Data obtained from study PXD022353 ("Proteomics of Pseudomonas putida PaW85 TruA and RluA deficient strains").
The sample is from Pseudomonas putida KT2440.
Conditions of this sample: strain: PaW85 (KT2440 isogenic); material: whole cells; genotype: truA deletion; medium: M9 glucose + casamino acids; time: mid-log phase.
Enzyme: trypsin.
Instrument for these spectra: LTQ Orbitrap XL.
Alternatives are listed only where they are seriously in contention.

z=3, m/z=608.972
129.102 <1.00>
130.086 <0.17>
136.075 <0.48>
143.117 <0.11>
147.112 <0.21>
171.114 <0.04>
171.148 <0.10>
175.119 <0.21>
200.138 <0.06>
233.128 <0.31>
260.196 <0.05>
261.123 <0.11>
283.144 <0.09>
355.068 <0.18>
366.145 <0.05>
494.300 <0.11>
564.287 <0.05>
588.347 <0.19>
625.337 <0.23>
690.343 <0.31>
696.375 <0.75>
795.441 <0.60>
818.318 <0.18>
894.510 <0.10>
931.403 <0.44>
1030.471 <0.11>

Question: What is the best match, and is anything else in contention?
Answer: GTEDDKN(deam)GIVVAMYALK, good

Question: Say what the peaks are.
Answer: {"129.102": "y1-H2O", "696.375": "y6", "795.441": "y7", "136.075": "imm(Y)", "931.403": "b9", "625.337": "y5", "147.112": "y1", "818.318": "b8", "130.086": "y1-NH3", "494.300": "y4", "1030.471": "b10", "143.117": "internal-GI-CO", "894.510": "y8", "366.145": "internal-AMY", "260.196": "y2", "171.114": "internal-GI"}

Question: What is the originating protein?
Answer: Dipeptidase (PP_0203, Q88RC9), residues 205 to 221.

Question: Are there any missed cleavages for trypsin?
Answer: 1 altogether: after K6.

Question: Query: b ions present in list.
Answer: b8, b9 and b10.

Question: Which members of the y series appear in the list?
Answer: y1, y2, y4, y5, y6, y7 and y8.